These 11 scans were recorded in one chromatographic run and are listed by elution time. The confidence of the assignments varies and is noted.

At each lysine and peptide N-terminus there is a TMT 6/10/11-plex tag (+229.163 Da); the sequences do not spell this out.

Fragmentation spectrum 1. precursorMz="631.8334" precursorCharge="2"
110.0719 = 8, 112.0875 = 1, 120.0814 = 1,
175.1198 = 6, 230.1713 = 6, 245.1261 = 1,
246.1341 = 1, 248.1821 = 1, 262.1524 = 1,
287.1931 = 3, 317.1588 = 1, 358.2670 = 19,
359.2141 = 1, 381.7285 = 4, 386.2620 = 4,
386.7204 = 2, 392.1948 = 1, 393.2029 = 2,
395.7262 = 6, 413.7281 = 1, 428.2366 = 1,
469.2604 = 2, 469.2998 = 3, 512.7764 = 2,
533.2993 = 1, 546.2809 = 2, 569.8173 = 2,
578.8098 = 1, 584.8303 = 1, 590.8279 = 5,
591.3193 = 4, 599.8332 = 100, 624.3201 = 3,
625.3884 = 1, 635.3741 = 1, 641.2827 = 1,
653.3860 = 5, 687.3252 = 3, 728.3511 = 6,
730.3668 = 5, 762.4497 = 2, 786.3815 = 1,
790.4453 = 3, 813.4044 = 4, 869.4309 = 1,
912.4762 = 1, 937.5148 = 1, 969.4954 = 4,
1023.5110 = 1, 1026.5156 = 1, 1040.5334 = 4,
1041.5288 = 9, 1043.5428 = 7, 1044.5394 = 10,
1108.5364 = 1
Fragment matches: imm H = 110.0719; imm R-NH3 = 112.0875; imm F = 120.0814; y1+ = 175.1198; cleaved tag = 230.1713; y2-NH3+ = 245.1261; y2+ = 262.1524; b1+ = 287.1931; y5++ = 317.1588; a2+ = 358.2670; b2+ = 386.2620; y3-NH3+ = 392.1948; b3-CH4SO+ = 469.2998; b3+ = 533.2993; y4+ = 546.2809; p-CH4SO++ = 599.8332; b5-CH4SO+ = 653.3860; y6+ = 730.3668; b6-CH4SO+ = 790.4453; y7-CH4SO+ = 813.4044; y8-CH4SO+ = 912.4762; b7-CH4SO+ = 937.5148
Rank 1: GVM[Oxidation]PSHFSR (90%)
PTMs: oxidation on M3 | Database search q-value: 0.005 | From protein: Small ribosomal subunit protein eS19 (RPS19, P39019) | Neutral mass: 1261.652 Da

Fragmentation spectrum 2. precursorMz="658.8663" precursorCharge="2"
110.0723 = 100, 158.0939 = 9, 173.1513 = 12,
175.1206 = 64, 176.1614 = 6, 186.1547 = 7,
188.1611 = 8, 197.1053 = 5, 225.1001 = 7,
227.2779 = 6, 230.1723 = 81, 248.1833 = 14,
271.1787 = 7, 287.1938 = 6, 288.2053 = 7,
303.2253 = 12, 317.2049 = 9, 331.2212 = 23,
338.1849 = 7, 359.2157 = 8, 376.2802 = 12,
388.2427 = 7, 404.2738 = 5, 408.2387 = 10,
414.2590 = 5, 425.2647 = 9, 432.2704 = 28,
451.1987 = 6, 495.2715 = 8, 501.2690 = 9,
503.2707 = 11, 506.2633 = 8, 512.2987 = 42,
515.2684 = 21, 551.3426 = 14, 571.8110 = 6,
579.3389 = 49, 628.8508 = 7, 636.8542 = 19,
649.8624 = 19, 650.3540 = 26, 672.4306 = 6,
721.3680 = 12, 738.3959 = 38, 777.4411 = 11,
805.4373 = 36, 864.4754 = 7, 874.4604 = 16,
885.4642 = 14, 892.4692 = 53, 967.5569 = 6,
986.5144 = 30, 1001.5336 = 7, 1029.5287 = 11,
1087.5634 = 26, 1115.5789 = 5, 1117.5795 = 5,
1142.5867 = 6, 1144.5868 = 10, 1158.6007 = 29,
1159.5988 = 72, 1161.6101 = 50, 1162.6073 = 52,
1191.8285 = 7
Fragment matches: imm H = 110.0723; y1-NH3+ = 158.0939; y1+ = 175.1206; int. SH-CO = 197.1053; int. SH = 225.1001; cleaved tag = 230.1723; y2-NH3+ = 271.1787; y2+ = 288.2053; a1+ = 303.2253; b1+ = 331.2212; int. SHL = 338.1849; a2+ = 404.2738; y3-NH3+ = 408.2387; b2-H2O+ = 414.2590; y3+ = 425.2647; b2+ = 432.2704; int. PESH = 451.1987; y4-NH3+ = 495.2715; b7-H2O++ = 506.2633; y4+ = 512.2987; b7++ = 515.2684; a3+ = 551.3426; b8++ = 571.8110; b3+ = 579.3389; p-H2O++ = 649.8624; p-NH3++ = 650.3540; y6-NH3+ = 721.3680; y6+ = 738.3959; a5+ = 777.4411; b5+ = 805.4373; a6+ = 864.4754; b6-H2O+ = 874.4604; y7+ = 885.4642; b6+ = 892.4692; y8+ = 986.5144; a7+ = 1001.5336; b7+ = 1029.5287
Rank 1: TTFPESHLR (99%)
PTMs: only the fixed ones | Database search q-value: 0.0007 | From protein: Gamma-interferon-inducible protein 16 (IFI16, Q16666) | Neutral mass: 1315.718 Da

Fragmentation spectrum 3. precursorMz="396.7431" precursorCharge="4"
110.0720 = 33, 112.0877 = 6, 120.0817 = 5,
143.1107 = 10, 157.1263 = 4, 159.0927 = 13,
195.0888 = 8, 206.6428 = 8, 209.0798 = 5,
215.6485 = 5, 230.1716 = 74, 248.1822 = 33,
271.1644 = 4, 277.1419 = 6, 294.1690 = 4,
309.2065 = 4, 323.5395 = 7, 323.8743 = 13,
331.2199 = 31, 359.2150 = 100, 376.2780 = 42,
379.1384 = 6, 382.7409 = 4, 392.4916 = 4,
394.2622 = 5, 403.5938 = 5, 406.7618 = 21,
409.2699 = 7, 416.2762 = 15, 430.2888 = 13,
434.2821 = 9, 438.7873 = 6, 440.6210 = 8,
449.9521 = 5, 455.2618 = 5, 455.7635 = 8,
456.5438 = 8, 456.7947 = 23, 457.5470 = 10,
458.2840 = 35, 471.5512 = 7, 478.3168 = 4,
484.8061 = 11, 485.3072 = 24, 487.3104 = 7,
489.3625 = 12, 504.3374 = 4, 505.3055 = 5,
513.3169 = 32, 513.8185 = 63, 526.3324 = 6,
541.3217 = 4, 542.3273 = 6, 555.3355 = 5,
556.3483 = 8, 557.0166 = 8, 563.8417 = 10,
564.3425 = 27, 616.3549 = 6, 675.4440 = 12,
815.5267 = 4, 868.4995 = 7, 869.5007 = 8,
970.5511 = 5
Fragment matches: imm H = 110.0720; imm R-NH3 = 112.0877; imm W = 159.0927; int. GH = 195.0888; cleaved tag = 230.1716; int. HR = 294.1690; y5+++ = 323.5395; a1+ = 331.2199; b1+ = 359.2150; y1+ = 376.2780; y4++ = 416.2762; a2+ = 430.2888; b6++ = 455.2618; b2+ = 458.2840; y5++ = 484.8061; y2+ = 489.3625; y6++ = 513.3169; b3-H2O+ = 541.3217; y7++ = 563.8417; b4+ = 616.3549; y3+ = 675.4440
Rank 1: EVTGHRWLK (99%)
PTMs: only the fixed ones | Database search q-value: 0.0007 | From protein: Basigin (BSG, P35613) | Neutral mass: 1582.943 Da

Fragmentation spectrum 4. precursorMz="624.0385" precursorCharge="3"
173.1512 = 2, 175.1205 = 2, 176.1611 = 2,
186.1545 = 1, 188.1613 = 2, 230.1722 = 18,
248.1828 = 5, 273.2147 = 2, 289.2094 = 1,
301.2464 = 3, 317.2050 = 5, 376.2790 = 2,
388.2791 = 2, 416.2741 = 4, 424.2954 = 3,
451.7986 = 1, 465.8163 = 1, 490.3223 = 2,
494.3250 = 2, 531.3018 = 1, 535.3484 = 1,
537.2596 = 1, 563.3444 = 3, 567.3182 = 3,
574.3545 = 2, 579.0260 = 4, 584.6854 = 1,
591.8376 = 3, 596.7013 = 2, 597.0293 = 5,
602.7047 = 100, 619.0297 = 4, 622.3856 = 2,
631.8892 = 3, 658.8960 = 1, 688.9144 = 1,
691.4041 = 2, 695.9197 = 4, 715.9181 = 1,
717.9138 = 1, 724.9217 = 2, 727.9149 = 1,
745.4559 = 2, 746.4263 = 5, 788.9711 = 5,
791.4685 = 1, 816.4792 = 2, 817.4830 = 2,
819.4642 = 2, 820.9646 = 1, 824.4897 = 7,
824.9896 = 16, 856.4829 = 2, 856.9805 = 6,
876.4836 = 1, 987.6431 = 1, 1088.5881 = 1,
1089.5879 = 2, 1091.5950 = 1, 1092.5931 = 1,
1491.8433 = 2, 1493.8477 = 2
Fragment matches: cleaved tag = 230.1722; a1+ = 289.2094; b1+ = 317.2050; y1+ = 376.2790; a2+ = 388.2791; b2+ = 416.2741; y3++ = 424.2954; y2+ = 490.3223; a3+ = 535.3484; b3+ = 563.3444; p-CH4SO+++ = 602.7047; b4+ = 691.4041; y8-CH4SO++ = 695.9197; y8++ = 727.9149; a5+ = 791.4685; b5+ = 819.4642; b6+ = 876.4836; y5-CH4SO+ = 987.6431
Rank 1: SVFQQGM[Oxidation]KNK (90%)
PTMs: oxidation on M7 | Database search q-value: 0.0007 | Neutral mass: 1869.094 Da

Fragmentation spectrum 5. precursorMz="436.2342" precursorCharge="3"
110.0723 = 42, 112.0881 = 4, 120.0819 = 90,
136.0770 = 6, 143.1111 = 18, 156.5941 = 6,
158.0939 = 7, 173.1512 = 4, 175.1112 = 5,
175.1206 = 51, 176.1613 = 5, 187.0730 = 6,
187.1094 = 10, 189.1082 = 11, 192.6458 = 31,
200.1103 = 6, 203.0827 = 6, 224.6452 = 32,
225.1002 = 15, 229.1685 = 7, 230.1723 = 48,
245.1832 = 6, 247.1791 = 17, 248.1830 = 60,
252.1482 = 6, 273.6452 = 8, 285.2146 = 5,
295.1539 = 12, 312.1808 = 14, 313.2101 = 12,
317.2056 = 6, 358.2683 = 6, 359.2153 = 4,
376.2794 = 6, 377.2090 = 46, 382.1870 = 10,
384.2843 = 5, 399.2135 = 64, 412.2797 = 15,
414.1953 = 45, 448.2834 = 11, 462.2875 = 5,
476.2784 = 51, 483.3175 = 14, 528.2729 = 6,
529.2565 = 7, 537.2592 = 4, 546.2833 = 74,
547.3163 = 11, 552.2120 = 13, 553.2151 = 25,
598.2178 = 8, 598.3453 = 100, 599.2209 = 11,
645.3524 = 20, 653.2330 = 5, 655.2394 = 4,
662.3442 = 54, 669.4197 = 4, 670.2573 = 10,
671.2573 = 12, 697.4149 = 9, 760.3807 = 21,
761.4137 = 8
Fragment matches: imm H = 110.0723; imm R-NH3 = 112.0881; imm F = 120.0819; y2++ = 156.5941; y1-NH3+ = 158.0939; y1+ = 175.1206; int. AD = 187.0730; y3++ = 200.1103; int. SH = 225.1002; cleaved tag = 230.1723; y4++ = 273.6452; y2-NH3+ = 295.1539; y2+ = 312.1808; b1+ = 377.2090; y3-NH3+ = 382.1870; y3+ = 399.2135; b2-CH4SO+ = 412.2797; a2+ = 448.2834; b2+ = 476.2784; b3-CH4SO+ = 483.3175; y4-H2O+ = 528.2729; y4-NH3+ = 529.2565; y4+ = 546.2833; b3+ = 547.3163; b4-CH4SO+ = 598.3453; y5+ = 645.3524; b4+ = 662.3442; b5-CH4SO+ = 697.4149; y6+ = 760.3807; b5+ = 761.4137
Rank 1: M[Oxidation]VADVFSHR (99%)
PTMs: oxidation on M1 | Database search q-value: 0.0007 | From protein: Ubiquitin carboxyl-terminal hydrolase 11 (USP11, P51784) | Neutral mass: 1305.681 Da

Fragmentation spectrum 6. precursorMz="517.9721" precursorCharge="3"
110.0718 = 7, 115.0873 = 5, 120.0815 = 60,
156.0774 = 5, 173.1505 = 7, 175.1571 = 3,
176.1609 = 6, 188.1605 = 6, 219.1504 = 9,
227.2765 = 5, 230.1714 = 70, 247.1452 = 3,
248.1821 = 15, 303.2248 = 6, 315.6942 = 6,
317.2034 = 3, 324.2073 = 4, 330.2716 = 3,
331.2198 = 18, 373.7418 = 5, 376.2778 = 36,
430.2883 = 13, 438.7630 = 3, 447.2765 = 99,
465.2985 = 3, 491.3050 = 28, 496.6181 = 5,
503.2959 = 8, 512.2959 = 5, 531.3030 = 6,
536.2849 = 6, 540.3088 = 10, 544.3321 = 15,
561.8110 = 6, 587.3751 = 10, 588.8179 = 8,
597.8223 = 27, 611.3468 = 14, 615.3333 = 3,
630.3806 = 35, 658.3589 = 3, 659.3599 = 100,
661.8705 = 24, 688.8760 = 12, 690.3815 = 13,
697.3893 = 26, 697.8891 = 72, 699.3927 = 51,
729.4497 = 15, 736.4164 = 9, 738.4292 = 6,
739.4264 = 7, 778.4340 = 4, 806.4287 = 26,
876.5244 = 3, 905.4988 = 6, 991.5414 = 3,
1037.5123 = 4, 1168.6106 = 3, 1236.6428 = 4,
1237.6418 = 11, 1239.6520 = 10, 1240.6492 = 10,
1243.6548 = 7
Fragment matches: imm F = 120.0815; int. FV-CO = 219.1504; cleaved tag = 230.1714; int. FV = 247.1452; a1+ = 303.2248; y3-NH3++ = 315.6942; y3++ = 324.2073; b1+ = 331.2198; y4++ = 373.7418; y1+ = 376.2778; b2+ = 430.2883; y5-NH3++ = 438.7630; y5++ = 447.2765; y2+ = 491.3050; p-NH3+++ = 512.2959; b7++ = 531.3030; b3+ = 544.3321; y7++ = 561.8110; b8++ = 588.8179; y8++ = 611.3468; y3-NH3+ = 630.3806; b4+ = 659.3599; y4-NH3+ = 729.4497; a5+ = 778.4340; b5+ = 806.4287; y5-NH3+ = 876.5244; b6+ = 905.4988; y6-NH3+ = 991.5414
Rank 1: TVNDFVRDK (99%)
PTMs: only the fixed ones | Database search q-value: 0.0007 | Neutral mass: 1550.894 Da

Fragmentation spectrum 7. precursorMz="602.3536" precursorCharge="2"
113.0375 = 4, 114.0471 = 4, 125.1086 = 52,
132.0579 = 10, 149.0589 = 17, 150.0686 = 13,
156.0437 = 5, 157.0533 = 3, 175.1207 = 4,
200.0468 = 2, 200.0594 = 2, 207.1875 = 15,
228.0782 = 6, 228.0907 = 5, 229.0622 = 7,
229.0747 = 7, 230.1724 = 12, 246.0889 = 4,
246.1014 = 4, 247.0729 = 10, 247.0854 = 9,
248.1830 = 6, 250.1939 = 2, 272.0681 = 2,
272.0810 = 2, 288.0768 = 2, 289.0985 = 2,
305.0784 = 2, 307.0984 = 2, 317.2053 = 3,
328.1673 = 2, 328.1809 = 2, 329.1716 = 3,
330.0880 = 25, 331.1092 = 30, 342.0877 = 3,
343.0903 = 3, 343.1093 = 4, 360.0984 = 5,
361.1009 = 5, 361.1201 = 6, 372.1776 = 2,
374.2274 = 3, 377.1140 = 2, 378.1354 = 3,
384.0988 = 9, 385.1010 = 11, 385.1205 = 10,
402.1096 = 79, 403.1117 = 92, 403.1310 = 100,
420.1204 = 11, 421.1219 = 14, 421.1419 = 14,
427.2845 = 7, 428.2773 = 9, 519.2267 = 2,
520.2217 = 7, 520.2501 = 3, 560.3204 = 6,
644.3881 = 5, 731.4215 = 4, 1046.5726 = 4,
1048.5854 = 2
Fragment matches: y1+ = 175.1207; cleaved tag = 230.1724; b1+ = 317.2053; y6-H2O++ = 329.1716; y5+ = 560.3204; b4+ = 644.3881; b5+ = 731.4215
Rank 1: SVLDSLNAR (35%); or something unlisted (65%)
Neutral mass: 1202.693 Da

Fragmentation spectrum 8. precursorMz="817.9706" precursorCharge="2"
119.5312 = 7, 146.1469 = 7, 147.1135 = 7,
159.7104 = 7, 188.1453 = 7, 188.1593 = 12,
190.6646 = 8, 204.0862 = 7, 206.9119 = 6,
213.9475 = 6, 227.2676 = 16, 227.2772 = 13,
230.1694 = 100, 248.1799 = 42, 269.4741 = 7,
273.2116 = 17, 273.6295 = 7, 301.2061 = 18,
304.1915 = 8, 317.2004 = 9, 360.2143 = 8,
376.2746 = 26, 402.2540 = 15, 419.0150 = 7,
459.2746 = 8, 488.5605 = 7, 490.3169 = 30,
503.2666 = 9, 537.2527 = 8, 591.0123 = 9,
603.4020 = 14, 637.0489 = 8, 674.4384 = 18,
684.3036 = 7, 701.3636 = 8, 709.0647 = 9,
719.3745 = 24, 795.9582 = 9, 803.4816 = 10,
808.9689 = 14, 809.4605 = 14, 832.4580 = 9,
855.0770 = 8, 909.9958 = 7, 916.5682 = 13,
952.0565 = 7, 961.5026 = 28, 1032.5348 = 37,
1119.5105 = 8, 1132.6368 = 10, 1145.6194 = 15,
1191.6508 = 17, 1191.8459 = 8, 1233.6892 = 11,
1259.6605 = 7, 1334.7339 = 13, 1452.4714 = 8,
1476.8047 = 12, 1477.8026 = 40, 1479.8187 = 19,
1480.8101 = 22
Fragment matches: cleaved tag = 230.1694; a1+ = 273.2116; b1+ = 301.2061; y1+ = 376.2746; b2+ = 402.2540; y2+ = 490.3169; y3+ = 603.4020; y4+ = 674.4384; b5-H2O+ = 701.3636; b5+ = 719.3745; y5+ = 803.4816; p-H2O++ = 808.9689; p-NH3++ = 809.4605; b6+ = 832.4580; y6+ = 916.5682; b7+ = 961.5026; b8+ = 1032.5348; y8+ = 1132.6368; b9+ = 1145.6194; y9+ = 1233.6892; b10+ = 1259.6605; y10+ = 1334.7339
Rank 1: ATTSELEAINK (99%)
PTMs: only the fixed ones | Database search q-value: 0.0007 | From protein: Structural maintenance of chromosomes protein 3 (SMC3, Q9UQE7) | Neutral mass: 1633.927 Da

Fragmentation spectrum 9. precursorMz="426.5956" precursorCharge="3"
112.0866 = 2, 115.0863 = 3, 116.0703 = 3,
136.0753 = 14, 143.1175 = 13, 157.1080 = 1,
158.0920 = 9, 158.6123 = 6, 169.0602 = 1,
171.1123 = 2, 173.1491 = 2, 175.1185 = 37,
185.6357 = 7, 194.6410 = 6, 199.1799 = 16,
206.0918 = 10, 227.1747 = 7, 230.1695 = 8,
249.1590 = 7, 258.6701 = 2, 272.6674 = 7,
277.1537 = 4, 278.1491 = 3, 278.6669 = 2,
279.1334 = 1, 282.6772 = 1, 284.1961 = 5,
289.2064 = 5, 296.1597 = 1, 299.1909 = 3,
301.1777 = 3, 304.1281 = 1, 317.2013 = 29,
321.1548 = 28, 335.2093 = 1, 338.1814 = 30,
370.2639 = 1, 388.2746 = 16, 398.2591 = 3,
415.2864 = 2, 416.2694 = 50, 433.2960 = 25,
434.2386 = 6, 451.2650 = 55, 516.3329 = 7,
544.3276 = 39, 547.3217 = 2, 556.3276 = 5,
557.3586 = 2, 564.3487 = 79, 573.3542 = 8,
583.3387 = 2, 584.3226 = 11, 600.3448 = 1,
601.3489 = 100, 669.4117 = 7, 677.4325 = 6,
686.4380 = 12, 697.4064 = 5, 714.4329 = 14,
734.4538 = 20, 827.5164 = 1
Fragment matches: imm R-NH3 = 112.0866; imm Y = 136.0753; int. GI-CO = 143.1175; y1-H2O+ = 157.1080; y1-NH3+ = 158.0920; int. GI = 171.1123; y1+ = 175.1185; int. II-CO = 199.1799; int. II = 227.1747; cleaved tag = 230.1695; int. IY-CO = 249.1590; int. IY = 277.1537; y4++ = 282.6772; int. GII = 284.1961; a1+ = 289.2064; b1+ = 317.2013; y2-NH3+ = 321.1548; y2+ = 338.1814; a2+ = 388.2746; b2-H2O+ = 398.2591; b2+ = 416.2694; y3-NH3+ = 434.2386; y3+ = 451.2650; a3+ = 516.3329; b3+ = 544.3276; y4-NH3+ = 547.3217; y4+ = 564.3487; a4+ = 573.3542; b4-H2O+ = 583.3387; b4-NH3+ = 584.3226; b4+ = 601.3489; y5+ = 677.4325; a5+ = 686.4380; b5-NH3+ = 697.4064; b5+ = 714.4329; y6+ = 734.4538; b6+ = 827.5164
Rank 1: SVQGIIIYR (99%)
PTMs: only the fixed ones | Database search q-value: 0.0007 | Neutral mass: 1276.765 Da

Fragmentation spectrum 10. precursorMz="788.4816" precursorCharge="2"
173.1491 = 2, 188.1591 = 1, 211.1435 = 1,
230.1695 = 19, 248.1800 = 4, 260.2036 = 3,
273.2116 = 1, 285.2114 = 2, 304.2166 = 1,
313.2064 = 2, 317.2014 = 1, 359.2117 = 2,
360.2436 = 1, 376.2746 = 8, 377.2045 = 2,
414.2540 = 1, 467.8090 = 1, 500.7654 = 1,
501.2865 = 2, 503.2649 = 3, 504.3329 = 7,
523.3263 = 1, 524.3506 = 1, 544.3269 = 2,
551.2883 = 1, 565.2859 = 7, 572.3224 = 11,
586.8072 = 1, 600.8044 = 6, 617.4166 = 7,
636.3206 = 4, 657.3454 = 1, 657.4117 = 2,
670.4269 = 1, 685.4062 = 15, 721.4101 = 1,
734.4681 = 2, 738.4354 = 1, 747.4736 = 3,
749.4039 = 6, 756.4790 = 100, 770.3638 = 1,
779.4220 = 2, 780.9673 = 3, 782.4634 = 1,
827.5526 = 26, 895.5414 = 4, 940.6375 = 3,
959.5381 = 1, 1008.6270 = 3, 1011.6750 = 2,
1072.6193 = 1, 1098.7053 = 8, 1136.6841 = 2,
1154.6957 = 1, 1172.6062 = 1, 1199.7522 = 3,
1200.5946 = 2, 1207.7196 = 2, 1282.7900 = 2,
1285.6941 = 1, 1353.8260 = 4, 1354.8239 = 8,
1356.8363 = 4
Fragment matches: cleaved tag = 230.1695; y1+ = 376.2746; b1+ = 377.2045; b2-CH4SO+ = 414.2540; b3-CH4SO+ = 501.2865; y2+ = 504.3329; b3+ = 565.2859; b4-CH4SO+ = 572.3224; y3+ = 617.4166; b4+ = 636.3206; b5-CH4SO+ = 685.4062; a5+ = 721.4101; b5+ = 749.4039; p-CH4SO++ = 756.4790; b6-CH4SO+ = 782.4634; y5+ = 827.5526; b7-CH4SO+ = 895.5414; y6+ = 940.6375; b7+ = 959.5381; b8-CH4SO+ = 1008.6270; y7+ = 1011.6750; b8+ = 1072.6193; y8+ = 1098.7053; b9-CH4SO+ = 1136.6841; y9+ = 1199.7522
Rank 1: M[Oxidation]TSALPIIQK (99%)
PTMs: oxidation on M1 | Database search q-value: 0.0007 | From protein: Perilipin-2 (PLIN2, Q99541) | Neutral mass: 1574.949 Da

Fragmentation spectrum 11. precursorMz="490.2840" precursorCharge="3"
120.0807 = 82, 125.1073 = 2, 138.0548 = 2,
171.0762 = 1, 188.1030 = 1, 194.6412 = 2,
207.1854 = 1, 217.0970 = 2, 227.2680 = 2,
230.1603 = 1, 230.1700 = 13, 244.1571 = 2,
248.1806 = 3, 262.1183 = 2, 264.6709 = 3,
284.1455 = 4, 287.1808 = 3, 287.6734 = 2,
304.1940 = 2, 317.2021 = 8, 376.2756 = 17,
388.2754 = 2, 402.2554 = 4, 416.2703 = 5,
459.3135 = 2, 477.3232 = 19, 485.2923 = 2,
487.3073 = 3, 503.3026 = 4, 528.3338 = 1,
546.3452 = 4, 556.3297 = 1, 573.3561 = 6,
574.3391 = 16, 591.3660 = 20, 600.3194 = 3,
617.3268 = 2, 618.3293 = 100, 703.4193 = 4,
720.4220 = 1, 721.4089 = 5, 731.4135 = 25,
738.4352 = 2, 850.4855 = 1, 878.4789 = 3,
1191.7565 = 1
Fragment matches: imm F = 120.0807; y2-H2O++ = 230.1603; cleaved tag = 230.1700; int. FN = 262.1183; y3-H2O++ = 287.1808; y3-NH3++ = 287.6734; b1+ = 317.2021; y1+ = 376.2756; a2+ = 388.2754; b2+ = 416.2703; y2-H2O+ = 459.3135; y2+ = 477.3232; b3-H2O+ = 485.2923; b3+ = 503.3026; y3-H2O+ = 573.3561; y3-NH3+ = 574.3391; y3+ = 591.3660; b4-H2O+ = 600.3194; b4+ = 618.3293; a5+ = 703.4193; y4-H2O+ = 720.4220; y4-NH3+ = 721.4089; b5+ = 731.4135; y4+ = 738.4352; a6+ = 850.4855; b6+ = 878.4789
Rank 1: SVSDLFNTK (99%)
PTMs: only the fixed ones | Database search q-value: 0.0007 | From protein: Nesprin-2 (SYNE2, Q8WXH0) | Neutral mass: 1467.830 Da

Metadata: Organism: Homo sapiens. Recorded for this sample: strain: SK-MEL-28; material: melanoma cells. Proteolysis was carried out with trypsin. Instrument: Orbitrap Exploris 480, HCD.